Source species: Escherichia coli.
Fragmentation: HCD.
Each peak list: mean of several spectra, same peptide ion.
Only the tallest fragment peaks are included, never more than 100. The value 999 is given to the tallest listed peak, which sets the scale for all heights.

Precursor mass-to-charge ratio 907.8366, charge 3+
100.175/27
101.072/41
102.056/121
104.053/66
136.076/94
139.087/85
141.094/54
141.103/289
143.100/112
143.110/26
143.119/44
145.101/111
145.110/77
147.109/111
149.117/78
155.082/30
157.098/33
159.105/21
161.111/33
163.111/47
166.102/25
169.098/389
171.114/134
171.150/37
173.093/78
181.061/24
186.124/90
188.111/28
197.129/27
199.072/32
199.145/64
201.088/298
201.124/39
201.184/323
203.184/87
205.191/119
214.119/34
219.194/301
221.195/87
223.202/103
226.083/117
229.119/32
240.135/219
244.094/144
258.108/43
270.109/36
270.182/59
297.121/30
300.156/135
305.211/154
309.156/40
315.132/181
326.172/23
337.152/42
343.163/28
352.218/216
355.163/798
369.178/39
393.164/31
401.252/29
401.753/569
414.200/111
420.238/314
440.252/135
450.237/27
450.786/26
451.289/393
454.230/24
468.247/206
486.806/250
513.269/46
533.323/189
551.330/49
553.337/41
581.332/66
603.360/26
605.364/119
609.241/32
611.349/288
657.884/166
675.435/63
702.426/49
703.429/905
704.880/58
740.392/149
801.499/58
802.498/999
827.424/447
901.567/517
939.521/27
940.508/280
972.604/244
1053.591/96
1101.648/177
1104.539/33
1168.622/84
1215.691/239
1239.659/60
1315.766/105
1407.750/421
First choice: (itraq8)-DIAVVVAENVPAADILSEC(cam)K(itraq8)
ID confidence: 99%
PTMs: an iTRAQ 8-plex tag on the N-terminus, carbamidomethylation on C19 and an iTRAQ 8-plex tag on K20
Formula: C105[13C]14H201N29[15N]2O38S
Calculated mass: 2720.4880 Da
Source protein: Phenylalanine--tRNA ligase beta subunit (pheT, P07395)
Order not shown by the fragments: A3-V4, P11-A12, C19-K20
Ions assigned:
611.349	y2
740.392	y3
827.424	y4
940.508	y5
1053.591	y6
1168.622	y7
1239.659	y8
1407.750	y10
420.238	b1
533.323	b2
703.429	b4
802.498	b5
901.567	b6
972.604	b7
1101.648	b8
1215.691	b9
675.435	a4
240.135	int(PAA)
258.108	int(AAD)
270.182	int(AVV)
297.121	int(AEN-H2O)
300.156	int(VAE)
315.132	int(AEN)
343.163	int(ENV)
355.163	int(PAAD)
414.200	int(VAEN)
468.247	int(PAADI)
581.332	int(PAADIL)
102.056	imm(E)
305.211	tag ion